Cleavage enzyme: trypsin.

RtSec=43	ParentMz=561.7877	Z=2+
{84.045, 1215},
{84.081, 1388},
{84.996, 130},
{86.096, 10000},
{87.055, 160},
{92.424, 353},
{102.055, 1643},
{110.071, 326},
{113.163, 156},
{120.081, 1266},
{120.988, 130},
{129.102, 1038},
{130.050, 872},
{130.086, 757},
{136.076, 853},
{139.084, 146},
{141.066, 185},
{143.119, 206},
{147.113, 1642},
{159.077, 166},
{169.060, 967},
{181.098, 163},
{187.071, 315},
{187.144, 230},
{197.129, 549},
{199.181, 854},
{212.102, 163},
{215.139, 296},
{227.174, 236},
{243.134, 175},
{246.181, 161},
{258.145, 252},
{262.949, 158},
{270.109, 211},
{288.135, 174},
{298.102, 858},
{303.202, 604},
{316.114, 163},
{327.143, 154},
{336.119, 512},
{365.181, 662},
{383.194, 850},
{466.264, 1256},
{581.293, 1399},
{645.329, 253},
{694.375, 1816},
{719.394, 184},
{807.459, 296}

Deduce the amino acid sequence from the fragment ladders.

The uncharged mass of the precursor at m/z 561.7877 (2+) is 1121.561 Da.

y-ion series, C-terminus onward, starting at 19.018 (water plus a proton):
y1 147.113: +128.095 = K
y2 246.181: +99.068 = V
y3 303.202: +57.021 = G
y4 466.264: +163.062 = Y
y5 581.293: +115.029 = D
y6 694.375: +113.082 = L/I
y7 807.459: +113.084 = L/I
MH+ - last y ion: 315.11 = maybe E + W; order not shown

The b series goes from the N-terminus, and its starting value is a proton (1.007):
b ion 187.071: +186.064 = maybe W, or A + D, or E + G; order not shown
b ion 316.114: +129.043 = E

Sequence with mass gaps: (186.064 Da)ELLDYGVK. Read L as L or I.

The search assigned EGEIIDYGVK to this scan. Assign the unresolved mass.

EG accounts for the 186.064 gap (calc. 186.064).
Its calculated mass is 1121.560 Da, and the precursor gives 1121.561.

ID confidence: 0.99
Ion assignments: 84.045 is E-H2O immonium, 84.081 is K-NH3 immonium, 86.096 is L/I immonium, 102.055 is a1, 129.102 is y1-H2O, 130.086 is y1-NH3, 136.076 is Y immonium, 147.113 is y1, 159.077 is a2, 169.060 is b2-H2O, 187.071 is b2, 199.181 is int. II-CO, 215.139 is int. EI-CO, 227.174 is int. II, 243.134 is int. EI, 246.181 is y2, 298.102 is b3-H2O, 303.202 is y3, 316.114 is b3, 336.119 is int. DYG, 466.264 is y4, 581.293 is y5, 694.375 is y6, 807.459 is y7